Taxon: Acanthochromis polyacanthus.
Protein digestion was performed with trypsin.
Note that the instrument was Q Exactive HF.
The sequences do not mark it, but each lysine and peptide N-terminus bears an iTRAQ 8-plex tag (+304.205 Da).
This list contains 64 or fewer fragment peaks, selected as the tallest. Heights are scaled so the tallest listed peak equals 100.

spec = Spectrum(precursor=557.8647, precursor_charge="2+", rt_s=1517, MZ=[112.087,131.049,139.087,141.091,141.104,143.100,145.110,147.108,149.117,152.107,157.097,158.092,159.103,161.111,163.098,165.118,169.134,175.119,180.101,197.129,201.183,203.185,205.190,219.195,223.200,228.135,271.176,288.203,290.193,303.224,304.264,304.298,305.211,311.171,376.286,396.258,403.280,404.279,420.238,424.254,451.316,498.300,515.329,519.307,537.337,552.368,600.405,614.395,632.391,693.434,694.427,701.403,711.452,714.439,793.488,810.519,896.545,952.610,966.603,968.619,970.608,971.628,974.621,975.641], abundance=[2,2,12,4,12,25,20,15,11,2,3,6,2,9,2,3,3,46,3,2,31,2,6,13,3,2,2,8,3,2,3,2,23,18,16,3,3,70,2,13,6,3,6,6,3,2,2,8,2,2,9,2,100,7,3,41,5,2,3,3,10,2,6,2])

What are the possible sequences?
- VPVNLLR, probability 99%

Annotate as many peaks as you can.
immonium R-NH3 at 112.087, y1-NH3 at 158.092, internal PV-CO at 169.134, y1 at 175.119, internal PV at 197.129, internal NL at 228.135, y2-NH3 at 271.176, y2 at 288.203, whole tag at 305.211, internal PVN at 311.171, a1 at 376.286, b1 at 404.279, internal PVNL at 424.254, y4-NH3 at 498.300, y4 at 515.329, internal PVNLL at 537.337, b3 at 600.405, y5 at 614.395, y6-NH3 at 694.427, y6 at 711.452, b4 at 714.439

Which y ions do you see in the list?
y1, y2, y4, y5 and y6.